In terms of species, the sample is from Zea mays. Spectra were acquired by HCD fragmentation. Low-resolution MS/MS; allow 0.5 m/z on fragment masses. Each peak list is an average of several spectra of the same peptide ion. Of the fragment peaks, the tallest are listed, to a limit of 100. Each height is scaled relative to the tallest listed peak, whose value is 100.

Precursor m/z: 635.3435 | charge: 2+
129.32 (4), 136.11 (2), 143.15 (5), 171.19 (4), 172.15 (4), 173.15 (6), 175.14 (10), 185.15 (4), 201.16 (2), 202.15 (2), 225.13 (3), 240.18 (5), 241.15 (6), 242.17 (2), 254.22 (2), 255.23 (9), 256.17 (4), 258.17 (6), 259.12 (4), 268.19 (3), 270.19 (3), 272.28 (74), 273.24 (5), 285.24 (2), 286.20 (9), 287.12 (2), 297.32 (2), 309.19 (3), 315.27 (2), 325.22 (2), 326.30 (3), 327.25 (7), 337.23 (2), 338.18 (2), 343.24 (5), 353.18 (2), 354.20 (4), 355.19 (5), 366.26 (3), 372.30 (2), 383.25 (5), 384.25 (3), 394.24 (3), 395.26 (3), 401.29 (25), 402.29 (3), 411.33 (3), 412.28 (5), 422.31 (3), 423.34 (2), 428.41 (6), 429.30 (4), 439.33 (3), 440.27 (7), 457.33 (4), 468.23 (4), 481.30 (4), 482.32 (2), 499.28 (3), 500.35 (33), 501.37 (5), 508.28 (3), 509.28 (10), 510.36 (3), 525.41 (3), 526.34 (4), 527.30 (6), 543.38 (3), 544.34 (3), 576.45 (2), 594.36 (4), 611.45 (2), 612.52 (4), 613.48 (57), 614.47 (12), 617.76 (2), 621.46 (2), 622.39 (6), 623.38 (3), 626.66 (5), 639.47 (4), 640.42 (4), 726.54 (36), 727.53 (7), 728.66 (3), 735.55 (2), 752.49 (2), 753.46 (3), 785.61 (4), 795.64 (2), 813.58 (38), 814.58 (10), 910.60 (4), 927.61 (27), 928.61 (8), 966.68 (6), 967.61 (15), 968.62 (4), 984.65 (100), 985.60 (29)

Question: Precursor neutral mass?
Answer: Take the m/z, subtract 1.00728, multiply what remains by 2, and you get 1268.672 Da.

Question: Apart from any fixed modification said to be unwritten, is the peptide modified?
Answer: None to report.

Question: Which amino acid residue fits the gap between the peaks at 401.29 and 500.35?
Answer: The match is valine (V): gap 99.06, residue mass 99.07.

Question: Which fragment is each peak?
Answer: y1 +R 175.14, y2 +P 272.28, y3 +E 401.29, y4 +V 500.35, y5 +L 613.48, y6 +L 726.54, y7 +S 813.58, y8 +N 927.61, y9 +G 984.65, b2 +DG 173.15, b3 +I 286.20, b4 +G 343.24, b5 +N 457.33, b6 +S 544.34, y2-H2O 254.22, y2-NH3 255.23, y3-H2O 383.25, y8-NH3 910.60, y9-NH3 967.61, b3-H2O 268.19, b4-H2O 325.22, b5-H2O 439.33, b5-NH3 440.27, b6-H2O 526.34, b6-NH3 527.30, b7-H2O 639.47, b7-NH3 640.42, b8-H2O 752.49, b8-NH3 753.46, a3 258.17, a4 315.27, y3 M+1 402.29, y4 M+1 501.37, y5 M+1 614.47, y6 M+1 727.53, y7 M+1 814.58, y8 M+1 928.61, y9-NH3 M+1 968.62, y9 M+1 985.60

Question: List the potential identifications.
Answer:
- DGIGNSLLVEPR, probability 99%